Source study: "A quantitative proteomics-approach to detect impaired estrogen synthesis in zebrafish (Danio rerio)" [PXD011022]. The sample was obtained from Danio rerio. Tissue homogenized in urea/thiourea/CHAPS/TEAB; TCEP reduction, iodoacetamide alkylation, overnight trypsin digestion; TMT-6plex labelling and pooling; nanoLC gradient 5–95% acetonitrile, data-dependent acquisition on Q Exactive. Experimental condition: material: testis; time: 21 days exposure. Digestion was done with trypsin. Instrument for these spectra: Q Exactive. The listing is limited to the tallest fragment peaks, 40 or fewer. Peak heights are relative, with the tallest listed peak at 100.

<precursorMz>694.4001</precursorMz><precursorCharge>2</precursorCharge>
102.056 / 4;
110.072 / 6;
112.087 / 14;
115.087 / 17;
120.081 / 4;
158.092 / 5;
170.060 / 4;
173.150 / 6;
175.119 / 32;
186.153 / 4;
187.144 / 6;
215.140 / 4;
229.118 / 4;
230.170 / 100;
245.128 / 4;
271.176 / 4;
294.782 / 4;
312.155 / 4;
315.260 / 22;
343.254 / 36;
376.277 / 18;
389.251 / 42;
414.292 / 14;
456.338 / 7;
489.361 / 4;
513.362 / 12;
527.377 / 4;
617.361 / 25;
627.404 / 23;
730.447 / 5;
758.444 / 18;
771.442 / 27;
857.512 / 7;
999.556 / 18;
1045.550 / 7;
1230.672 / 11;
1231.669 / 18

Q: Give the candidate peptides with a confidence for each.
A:
#1 (tmt)-LLAEDLDTIR | confident

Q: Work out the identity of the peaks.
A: y1 = 175.119 | y3 = 389.251 | y5 = 617.361 | y9 = 1045.550 | b1 = 343.254 | b2 = 456.338 | b3 = 527.377 | b5 = 771.442 | b7 = 999.556 | y1-NH3 = 158.092 | y2-NH3 = 271.176 | a1 = 315.260 | int. TI-CO = 187.144 | int. TI = 215.140 | int. DL = 229.118 | immonium E = 102.056 | immonium R-NH3 = 112.087 | cleaved tag = 230.170

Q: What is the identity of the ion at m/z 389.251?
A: That peak, m/z 389.251, is y3: the last 3 residues (TIR), charge 1+.

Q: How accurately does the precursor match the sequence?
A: Since the calculated m/z is 694.4033, the error works out to -4.7 ppm.